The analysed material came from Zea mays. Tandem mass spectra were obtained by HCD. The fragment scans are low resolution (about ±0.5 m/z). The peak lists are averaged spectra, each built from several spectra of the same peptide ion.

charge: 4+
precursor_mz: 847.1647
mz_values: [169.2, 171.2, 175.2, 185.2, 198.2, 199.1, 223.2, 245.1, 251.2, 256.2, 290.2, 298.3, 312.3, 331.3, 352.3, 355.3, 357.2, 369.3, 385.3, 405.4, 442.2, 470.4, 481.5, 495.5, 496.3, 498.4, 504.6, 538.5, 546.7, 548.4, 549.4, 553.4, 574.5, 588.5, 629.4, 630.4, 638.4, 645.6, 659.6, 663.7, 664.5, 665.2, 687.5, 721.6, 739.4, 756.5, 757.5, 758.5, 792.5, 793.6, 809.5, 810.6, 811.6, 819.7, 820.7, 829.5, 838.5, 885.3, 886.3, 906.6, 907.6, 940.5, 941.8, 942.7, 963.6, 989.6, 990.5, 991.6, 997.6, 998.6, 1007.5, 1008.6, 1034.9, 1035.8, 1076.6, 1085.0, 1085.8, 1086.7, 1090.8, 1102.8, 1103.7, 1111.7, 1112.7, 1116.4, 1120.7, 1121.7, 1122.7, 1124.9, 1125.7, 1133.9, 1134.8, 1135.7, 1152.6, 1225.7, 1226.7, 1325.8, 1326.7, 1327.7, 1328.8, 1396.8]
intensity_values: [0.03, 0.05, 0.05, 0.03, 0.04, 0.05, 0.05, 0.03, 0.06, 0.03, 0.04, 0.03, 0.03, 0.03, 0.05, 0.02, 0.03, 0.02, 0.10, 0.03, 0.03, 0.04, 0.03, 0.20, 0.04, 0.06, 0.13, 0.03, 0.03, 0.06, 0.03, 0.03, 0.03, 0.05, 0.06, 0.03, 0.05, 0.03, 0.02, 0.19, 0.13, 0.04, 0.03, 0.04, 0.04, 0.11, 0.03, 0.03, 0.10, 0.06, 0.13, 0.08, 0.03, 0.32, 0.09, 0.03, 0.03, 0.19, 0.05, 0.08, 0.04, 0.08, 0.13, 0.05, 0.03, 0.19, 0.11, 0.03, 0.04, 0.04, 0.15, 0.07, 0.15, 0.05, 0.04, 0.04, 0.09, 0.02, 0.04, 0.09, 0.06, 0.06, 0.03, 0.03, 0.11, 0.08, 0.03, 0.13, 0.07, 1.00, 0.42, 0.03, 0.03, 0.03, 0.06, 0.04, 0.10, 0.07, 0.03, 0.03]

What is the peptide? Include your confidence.
HITPVDENTIPTGEIMPVDGTPFDFTTERR
How sure: 0.99

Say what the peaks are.
175.2 = y1; 331.3 = y2; 809.5 = y6; 1326.7 = y11; 819.7 = y14(2+); 885.3 = y15(2+); 941.8 = y16(2+); 1034.9 = y18(2+); 1133.9 = y20(2+); 756.5 = y20(3+); 251.2 = b2; 352.3 = b3; 548.4 = b5; 792.5 = b7; 1007.5 = b9; 504.6 = b9(2+); 1120.7 = b10; 989.6 = b9-H2O; 495.5 = b9-H2O(2+); 223.2 = a2; 549.4 = b5+i; 793.6 = b7+i; 810.6 = y6+i; 1008.6 = b9+i; 1121.7 = b10+i; 1327.7 = y11+i

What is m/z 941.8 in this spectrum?
m/z 941.8 = y16(2+); the last 16 residues (IMPVDGTPFDFTTERR), charge 2+.

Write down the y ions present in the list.
y1, y2, y6, y11, y14, y15, y16, y18 and y20.

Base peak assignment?
You are looking at y20(2+) at m/z 1133.9, which corresponds to the last 20 residues (PTGEIMPVDGTPFDFTTERR), charge 2+.